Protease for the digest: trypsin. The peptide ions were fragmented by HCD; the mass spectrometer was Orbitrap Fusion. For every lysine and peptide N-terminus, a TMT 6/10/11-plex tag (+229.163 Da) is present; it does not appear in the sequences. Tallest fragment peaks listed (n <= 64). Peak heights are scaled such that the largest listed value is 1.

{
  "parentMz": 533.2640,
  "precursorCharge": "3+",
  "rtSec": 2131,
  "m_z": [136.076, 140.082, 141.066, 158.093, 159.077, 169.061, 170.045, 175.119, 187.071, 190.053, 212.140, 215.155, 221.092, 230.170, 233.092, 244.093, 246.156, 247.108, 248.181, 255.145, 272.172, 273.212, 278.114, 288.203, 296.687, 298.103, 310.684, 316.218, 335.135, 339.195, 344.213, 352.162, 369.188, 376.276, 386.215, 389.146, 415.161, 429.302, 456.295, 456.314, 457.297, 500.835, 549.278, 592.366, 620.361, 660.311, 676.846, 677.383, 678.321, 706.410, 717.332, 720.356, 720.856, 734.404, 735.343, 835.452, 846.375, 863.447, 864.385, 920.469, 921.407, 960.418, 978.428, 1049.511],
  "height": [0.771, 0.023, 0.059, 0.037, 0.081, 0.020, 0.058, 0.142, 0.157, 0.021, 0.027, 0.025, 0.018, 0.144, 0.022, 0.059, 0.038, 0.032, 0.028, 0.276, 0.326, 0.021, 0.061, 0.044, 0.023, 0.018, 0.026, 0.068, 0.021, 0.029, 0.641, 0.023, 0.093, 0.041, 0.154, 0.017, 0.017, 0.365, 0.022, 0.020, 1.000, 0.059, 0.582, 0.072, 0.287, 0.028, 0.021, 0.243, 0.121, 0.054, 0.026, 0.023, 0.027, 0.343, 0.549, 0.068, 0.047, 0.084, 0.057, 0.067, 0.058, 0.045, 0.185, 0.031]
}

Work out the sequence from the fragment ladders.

Precursor m/z 533.2640, charge 3+, neutral mass 1596.770 Da.

y ions, from the C-terminus, starting at water plus a proton (19.018):
y1 175.119: +156.101 = R
y2 272.172: +97.053 = P
y3 386.215: +114.043 = N
y4 549.278: +163.063 = Y
y5 678.321: +129.043 = E
y6 735.343: +57.022 = G
y7 864.385: +129.042 = E
y8 921.407: +57.022 = G
y9 978.428: +57.021 = G
Gap between the last y ion and the whole peptide (MH+): 619.35 = a gap, not read here

Series: b; read from: N-terminus; start: a proton (1.007):
b1 344.213: +343.206 = N with the terminal +229.16
b2 457.297: +113.084 = L/I
b3 620.361: +163.064 = Y
b4 677.383: +57.022 = G
b5 734.404: +57.021 = G
b6 863.447: +129.043 = E
b7 920.469: +57.022 = G
b8 1049.511: +129.042 = E

Sequence matched: NIYGGEGEYNPR (theoretical mass 1596.774 Da). Note that the steps do not separate L from I.

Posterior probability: 0.99
Assignments:
457.297: b2
136.076: immonium Y
344.213: b1
549.278: y4
735.343: y6
429.302: a2
734.404: b5
272.172: y2
620.361: b3
255.145: y2-NH3
677.383: b4
978.428: y9
187.071: internal GE
386.215: y3
230.170: whole tag
175.119: y1
678.321: y5
369.188: y3-NH3
863.447: b6
159.077: internal GE-CO
592.366: a3
316.218: a1
835.452: a6
920.469: b7
278.114: internal YN
244.093: internal GGE
921.407: y8
864.385: y7
706.410: a5
846.375: y7-H2O
960.418: y9-H2O
158.093: y1-NH3
1049.511: b8
660.311: y5-H2O
717.332: y6-H2O
169.061: internal GE-H2O
221.092: internal YG